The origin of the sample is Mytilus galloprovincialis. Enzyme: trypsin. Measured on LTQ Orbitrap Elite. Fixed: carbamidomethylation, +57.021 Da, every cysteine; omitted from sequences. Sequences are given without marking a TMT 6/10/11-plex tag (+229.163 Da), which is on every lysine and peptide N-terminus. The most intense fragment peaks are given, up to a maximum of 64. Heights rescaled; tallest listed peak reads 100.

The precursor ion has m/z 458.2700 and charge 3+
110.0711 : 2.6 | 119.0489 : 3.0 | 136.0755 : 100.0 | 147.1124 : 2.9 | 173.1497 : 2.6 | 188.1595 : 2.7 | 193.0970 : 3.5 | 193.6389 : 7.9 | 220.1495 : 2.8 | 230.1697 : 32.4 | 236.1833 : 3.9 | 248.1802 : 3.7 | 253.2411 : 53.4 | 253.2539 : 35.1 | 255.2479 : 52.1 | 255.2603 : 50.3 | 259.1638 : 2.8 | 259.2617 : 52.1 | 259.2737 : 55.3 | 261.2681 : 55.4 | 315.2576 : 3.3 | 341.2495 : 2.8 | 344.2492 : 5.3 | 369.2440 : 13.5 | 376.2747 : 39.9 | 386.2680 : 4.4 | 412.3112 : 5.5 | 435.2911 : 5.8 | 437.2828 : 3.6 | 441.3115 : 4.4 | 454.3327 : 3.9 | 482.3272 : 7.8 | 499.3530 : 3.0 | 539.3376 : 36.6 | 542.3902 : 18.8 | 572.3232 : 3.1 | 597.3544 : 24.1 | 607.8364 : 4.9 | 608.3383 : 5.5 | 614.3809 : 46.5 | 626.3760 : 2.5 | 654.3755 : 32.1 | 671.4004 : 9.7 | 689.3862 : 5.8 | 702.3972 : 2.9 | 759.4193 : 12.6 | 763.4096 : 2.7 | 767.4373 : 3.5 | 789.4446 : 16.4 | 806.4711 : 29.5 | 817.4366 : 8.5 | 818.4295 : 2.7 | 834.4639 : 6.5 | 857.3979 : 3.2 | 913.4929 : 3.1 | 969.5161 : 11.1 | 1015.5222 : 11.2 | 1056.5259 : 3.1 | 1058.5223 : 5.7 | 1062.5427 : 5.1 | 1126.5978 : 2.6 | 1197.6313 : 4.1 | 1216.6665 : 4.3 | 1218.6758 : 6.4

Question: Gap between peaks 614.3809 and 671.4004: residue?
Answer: A gap of 57.0195 fits glycine (G), residue mass 57.0215.

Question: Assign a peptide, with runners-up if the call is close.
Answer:
1) RLDGYYK 0.99

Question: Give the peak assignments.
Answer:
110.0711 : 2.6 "?" | 119.0489 : 3.0 "?" | 136.0755 : 100.0 "Imm-Y" | 147.1124 : 2.9 "?" | 173.1497 : 2.6 "?" | 188.1595 : 2.7 "?" | 193.0970 : 3.5 "?" | 193.6389 : 7.9 "b1(2+)" | 220.1495 : 2.8 "?" | 230.1697 : 32.4 "tag ion" | 236.1833 : 3.9 "?" | 248.1802 : 3.7 "?" | 253.2411 : 53.4 "?" | 253.2539 : 35.1 "?" | 255.2479 : 52.1 "?" | 255.2603 : 50.3 "?" | 259.1638 : 2.8 "?" | 259.2617 : 52.1 "?" | 259.2737 : 55.3 "?" | 261.2681 : 55.4 "?" | 315.2576 : 3.3 "?" | 341.2495 : 2.8 "?" | 344.2492 : 5.3 "?" | 369.2440 : 13.5 "?" | 376.2747 : 39.9 "y1" | 386.2680 : 4.4 "b1" | 412.3112 : 5.5 "?" | 435.2911 : 5.8 "?" | 437.2828 : 3.6 "?" | 441.3115 : 4.4 "?" | 454.3327 : 3.9 "?" | 482.3272 : 7.8 "b2-NH3" | 499.3530 : 3.0 "b2" | 539.3376 : 36.6 "y2" | 542.3902 : 18.8 "?" | 572.3232 : 3.1 "?" | 597.3544 : 24.1 "b3-NH3" | 607.8364 : 4.9 "?" | 608.3383 : 5.5 "?" | 614.3809 : 46.5 "b3" | 626.3760 : 2.5 "?" | 654.3755 : 32.1 "b4-NH3" | 671.4004 : 9.7 "b4" | 689.3862 : 5.8 "?" | 702.3972 : 2.9 "y3" | 759.4193 : 12.6 "y4" | 763.4096 : 2.7 "?" | 767.4373 : 3.5 "?" | 789.4446 : 16.4 "?" | 806.4711 : 29.5 "a5" | 817.4366 : 8.5 "b5-NH3" | 818.4295 : 2.7 "?" | 834.4639 : 6.5 "b5" | 857.3979 : 3.2 "?" | 913.4929 : 3.1 "?" | 969.5161 : 11.1 "y6-H2O" | 1015.5222 : 11.2 "?" | 1056.5259 : 3.1 "?" | 1058.5223 : 5.7 "?" | 1062.5427 : 5.1 "?" | 1126.5978 : 2.6 "?" | 1197.6313 : 4.1 "?" | 1216.6665 : 4.3 "?" | 1218.6758 : 6.4 "?"

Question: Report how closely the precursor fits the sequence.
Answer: Calculation gives m/z 458.2712, hence an error of -2.5 ppm.

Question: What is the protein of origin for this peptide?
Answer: Glycine cleavage system P protein (MGAL_10B068987, A0A8B6EPE6), residues 456 to 462.

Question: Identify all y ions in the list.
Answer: y1, y2, y3 and y4.

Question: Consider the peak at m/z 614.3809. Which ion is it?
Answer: m/z 614.3809 is b3: the first 3 residues (RLD), charge 1+.